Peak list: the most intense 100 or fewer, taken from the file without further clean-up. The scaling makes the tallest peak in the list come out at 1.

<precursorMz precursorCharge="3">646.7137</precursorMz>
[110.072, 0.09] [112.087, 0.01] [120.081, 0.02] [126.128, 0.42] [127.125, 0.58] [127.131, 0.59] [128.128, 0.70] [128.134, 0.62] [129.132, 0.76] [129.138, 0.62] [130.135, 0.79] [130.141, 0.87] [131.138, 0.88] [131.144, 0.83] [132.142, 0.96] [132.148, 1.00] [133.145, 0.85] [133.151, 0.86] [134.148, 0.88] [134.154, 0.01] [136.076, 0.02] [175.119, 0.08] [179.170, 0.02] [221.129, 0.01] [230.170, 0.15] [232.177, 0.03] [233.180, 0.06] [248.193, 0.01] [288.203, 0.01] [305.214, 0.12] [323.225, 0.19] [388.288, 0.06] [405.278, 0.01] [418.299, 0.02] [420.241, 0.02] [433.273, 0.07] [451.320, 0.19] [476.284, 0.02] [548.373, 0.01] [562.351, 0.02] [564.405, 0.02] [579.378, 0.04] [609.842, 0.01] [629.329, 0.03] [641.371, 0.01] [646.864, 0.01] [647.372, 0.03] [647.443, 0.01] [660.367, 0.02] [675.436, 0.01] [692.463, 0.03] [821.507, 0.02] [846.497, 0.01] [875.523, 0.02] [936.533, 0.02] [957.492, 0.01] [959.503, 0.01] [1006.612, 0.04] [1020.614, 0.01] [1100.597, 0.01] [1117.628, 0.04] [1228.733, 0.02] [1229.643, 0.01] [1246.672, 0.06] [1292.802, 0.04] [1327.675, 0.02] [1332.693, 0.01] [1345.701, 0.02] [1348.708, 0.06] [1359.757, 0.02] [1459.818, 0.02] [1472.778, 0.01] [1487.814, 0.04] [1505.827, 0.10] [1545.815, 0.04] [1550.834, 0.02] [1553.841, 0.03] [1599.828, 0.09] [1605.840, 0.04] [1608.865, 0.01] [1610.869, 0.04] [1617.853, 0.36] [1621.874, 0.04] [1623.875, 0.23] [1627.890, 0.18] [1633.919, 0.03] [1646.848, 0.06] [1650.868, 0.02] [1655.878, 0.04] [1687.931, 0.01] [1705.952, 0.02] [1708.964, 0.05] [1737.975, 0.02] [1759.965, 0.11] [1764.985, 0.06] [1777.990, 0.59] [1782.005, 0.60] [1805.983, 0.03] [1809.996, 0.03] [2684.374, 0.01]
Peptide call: [+304.2071]-QAQTLRDELQK[+304.2071], 90%
Elemental formula: C71[13C]14H146N20[15N]4O26
Monoisotopic mass: 1937.1191 Da
Backbone bonds with an ion: 7 of 10
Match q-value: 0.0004
Protein: Microtubule-actin cross-linking factor 1 isoform X1 (MACF1, A0A9F2QZF6)
Species: Python bivittatus
Observed mass: 1937.119 Da
Explained peaks: imm. R-NH3 = 112.09, reporter ion = 126.13, reporter ion = 127.13, reporter ion = 127.13, reporter ion = 128.13, reporter ion = 128.13, reporter ion = 129.13, reporter ion = 129.14, reporter ion = 130.14, reporter ion = 130.14, reporter ion = 131.14, reporter ion = 131.14, reporter ion = 132.14, reporter ion = 132.15, reporter ion = 133.15, reporter ion = 133.15, reporter ion = 134.15, reporter ion = 134.15, tag ion = 305.21, a1 = 405.28, b1 = 433.27, y1 = 451.32, y2-NH3 = 562.35, y2 = 579.38, y3-NH3 = 675.44, y3 = 692.46, y4 = 821.51, b5 = 846.50, y5 = 936.53, b7-NH3 = 1100.60, b7 = 1117.63, b8-NH3 = 1229.64, b8 = 1246.67, b9 = 1359.76, a10 = 1459.82, b10 = 1487.81

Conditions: Organism: Python bivittatus. Conditions of this sample: material: heart ventricle tissue; mixed: pooled feeding timepoints (TMT multiplex). Digest: trypsin. Acquired on Q Exactive HF-X. These are deconvoluted peaks, so an ion of higher charge, the precursor included, can appear at its 1+ m/z.